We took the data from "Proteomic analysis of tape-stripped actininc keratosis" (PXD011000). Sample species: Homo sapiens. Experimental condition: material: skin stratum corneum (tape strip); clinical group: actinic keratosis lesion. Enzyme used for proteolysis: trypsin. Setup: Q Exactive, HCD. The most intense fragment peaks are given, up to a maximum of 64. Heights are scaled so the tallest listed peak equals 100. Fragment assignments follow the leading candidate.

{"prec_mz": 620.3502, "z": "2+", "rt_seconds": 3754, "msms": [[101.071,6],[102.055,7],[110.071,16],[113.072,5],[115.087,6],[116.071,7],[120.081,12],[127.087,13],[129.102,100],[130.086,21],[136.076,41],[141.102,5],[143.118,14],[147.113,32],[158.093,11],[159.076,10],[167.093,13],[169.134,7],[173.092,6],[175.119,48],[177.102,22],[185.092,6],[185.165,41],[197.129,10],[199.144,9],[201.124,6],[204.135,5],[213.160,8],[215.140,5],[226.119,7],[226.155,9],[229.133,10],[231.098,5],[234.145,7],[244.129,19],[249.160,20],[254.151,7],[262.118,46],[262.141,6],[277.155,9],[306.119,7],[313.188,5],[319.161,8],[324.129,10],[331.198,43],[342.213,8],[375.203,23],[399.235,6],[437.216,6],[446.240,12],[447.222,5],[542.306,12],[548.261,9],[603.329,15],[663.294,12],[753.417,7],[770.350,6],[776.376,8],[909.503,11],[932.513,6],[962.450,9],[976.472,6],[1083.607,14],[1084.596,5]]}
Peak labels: 147.113 y1 +K, 234.145 y2 +S, 331.198 y3 +P, 1083.607 y10, 542.306 y10++, 254.151 b2 +(+57.02)-VP, 909.503 b8, 130.086 y1-NH3, 313.188 y3-H2O, 129.102 a1, 226.155 a2
Possible peptides: {"(+57.02)-VPVKDVVDPSK": "good"}
Chemical formula: C55H94N14O18
Calculated monoisotopic mass: 1238.6871 Da
Explained intensity: 29%
Bonds covered: 5 of 10
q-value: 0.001
Taxon: Homo sapiens
Order taken from the database: V3-D8